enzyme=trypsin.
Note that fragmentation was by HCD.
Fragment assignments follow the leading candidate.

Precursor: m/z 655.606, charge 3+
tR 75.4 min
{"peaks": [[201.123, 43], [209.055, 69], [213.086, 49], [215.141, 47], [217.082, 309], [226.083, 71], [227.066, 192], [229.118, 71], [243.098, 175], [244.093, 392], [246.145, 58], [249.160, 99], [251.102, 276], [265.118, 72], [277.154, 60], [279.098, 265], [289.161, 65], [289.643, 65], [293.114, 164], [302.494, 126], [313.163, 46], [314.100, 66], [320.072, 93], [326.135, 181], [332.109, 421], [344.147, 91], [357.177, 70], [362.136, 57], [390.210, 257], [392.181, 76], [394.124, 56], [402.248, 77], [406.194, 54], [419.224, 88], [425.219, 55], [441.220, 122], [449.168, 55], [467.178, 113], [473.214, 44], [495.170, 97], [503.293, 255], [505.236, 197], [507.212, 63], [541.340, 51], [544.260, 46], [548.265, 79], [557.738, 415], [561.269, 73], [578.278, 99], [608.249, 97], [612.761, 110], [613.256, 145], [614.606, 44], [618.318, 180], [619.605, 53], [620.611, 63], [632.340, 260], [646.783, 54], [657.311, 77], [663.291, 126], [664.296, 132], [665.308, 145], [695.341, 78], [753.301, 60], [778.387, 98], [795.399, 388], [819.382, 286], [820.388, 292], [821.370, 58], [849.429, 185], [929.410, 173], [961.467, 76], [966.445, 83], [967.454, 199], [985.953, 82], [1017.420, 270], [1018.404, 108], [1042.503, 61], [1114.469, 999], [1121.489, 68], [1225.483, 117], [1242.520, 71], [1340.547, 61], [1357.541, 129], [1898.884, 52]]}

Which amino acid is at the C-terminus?
Arginine (R).

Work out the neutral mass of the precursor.
A neutral mass of 1963.796 Da follows from (m/z − 1.00728) × 3.

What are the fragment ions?
217.08 is b2 | 289.16 is y2 | 314.10 is b3-H2O | 332.11 is b3 | 357.18 is int. LDQ | 392.18 is int. DYL | 394.12 is int. DDY | 402.25 is y3 | 467.18 is a4 | 495.17 is b4 | 503.29 is y4 | 507.21 is int. DDYL | 557.74 is y8^2+ | 608.25 is b5 | 612.76 is y9-H2O^2+ | 613.26 is y9-NH3^2+ | 632.34 is y5 | 778.39 is y6-NH3 | 795.40 is y6 | 1017.42 is y7 | 1114.47 is y8 | 1225.48 is y9-NH3 | 1242.52 is y9 | 1340.55 is y10-NH3 | 1357.54 is y10

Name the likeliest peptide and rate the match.
TDDYLDQPC(+119.00)YETINR (confidence 90%)